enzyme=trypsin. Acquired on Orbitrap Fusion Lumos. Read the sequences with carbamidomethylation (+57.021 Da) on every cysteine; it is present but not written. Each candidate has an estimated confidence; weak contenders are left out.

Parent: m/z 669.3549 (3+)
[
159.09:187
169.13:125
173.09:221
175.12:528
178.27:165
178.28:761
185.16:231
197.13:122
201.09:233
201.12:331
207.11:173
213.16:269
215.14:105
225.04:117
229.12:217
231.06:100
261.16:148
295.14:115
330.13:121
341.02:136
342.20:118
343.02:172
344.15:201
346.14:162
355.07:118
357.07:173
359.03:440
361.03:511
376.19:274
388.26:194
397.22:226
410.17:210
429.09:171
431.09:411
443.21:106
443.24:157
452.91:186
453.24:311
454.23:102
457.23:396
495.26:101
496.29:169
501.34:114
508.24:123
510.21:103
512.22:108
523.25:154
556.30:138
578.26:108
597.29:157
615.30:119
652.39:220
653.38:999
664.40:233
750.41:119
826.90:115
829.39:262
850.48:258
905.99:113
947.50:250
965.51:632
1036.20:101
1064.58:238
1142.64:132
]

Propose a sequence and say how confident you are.
AEELTAVDIVDWYLLQK, near certain

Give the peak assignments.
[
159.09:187 W immonium
169.13:125 unknown
173.09:221 a2
175.12:528 unknown
178.27:165 unknown
178.28:761 unknown
185.16:231 unknown
197.13:122 unknown
201.09:233 b2
201.12:331 unknown
207.11:173 unknown
213.16:269 unknown
215.14:105 unknown
225.04:117 unknown
229.12:217 unknown
231.06:100 unknown
261.16:148 unknown
295.14:115 unknown
330.13:121 b3
341.02:136 unknown
342.20:118 unknown
343.02:172 unknown
344.15:201 unknown
346.14:162 unknown
355.07:118 unknown
357.07:173 unknown
359.03:440 unknown
361.03:511 unknown
376.19:274 unknown
388.26:194 y3
397.22:226 unknown
410.17:210 unknown
429.09:171 unknown
431.09:411 unknown
443.21:106 b4
443.24:157 unknown
452.91:186 unknown
453.24:311 unknown
454.23:102 unknown
457.23:396 unknown
495.26:101 unknown
496.29:169 unknown
501.34:114 y4
508.24:123 unknown
510.21:103 unknown
512.22:108 unknown
523.25:154 unknown
556.30:138 unknown
578.26:108 int. DWYL
597.29:157 b6-H2O
615.30:119 b6
652.39:220 unknown
653.38:999 unknown
664.40:233 y5
750.41:119 unknown
826.90:115 unknown
829.39:262 b8
850.48:258 y6
905.99:113 unknown
947.50:250 y7-H2O
965.51:632 y7
1036.20:101 unknown
1064.58:238 y8
1142.64:132 unknown
]

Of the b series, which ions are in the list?
b2, b3, b4, b6 and b8.